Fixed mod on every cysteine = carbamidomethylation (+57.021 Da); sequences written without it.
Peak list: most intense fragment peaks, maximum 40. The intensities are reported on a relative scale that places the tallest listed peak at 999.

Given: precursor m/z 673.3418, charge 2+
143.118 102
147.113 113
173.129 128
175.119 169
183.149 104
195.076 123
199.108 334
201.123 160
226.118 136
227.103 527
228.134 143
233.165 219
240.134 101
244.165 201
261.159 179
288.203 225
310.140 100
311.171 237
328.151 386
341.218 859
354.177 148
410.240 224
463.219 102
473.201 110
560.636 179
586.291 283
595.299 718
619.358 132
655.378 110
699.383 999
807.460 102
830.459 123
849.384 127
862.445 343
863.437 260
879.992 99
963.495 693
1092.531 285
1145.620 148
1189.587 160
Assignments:
147.113: y1
199.108: int. PE-CO
227.103: int. PE
244.165: y2
310.140: int. PET-H2O
328.151: int. PET
341.218: y3
586.291: y10-H2O++
595.299: y10++
699.383: y6
862.445: y7
963.495: y8
1092.531: y9
1189.587: y10
Sequences that fit:
1. (carb)-IPETYPFNPPK (near certain)
Modified residues: carbamylation on the N-terminus
Formula: C64H92N14O18
Error: -1.7 ppm
Share of listed intensity explained: 61%
Bond coverage: 8 of 10
Source protein: Ubiquitin-conjugating enzyme E2 K (UBE2K, P61086)

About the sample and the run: Sample source (organism): Homo sapiens. Sample details: strain: NB4; material: cells; medium: RPMI-1640; method: label-free nanoLC-MS/MS, Q Exactive, Top10 HCD. Proteolysis was carried out with trypsin. Ion dissociation was performed by HCD.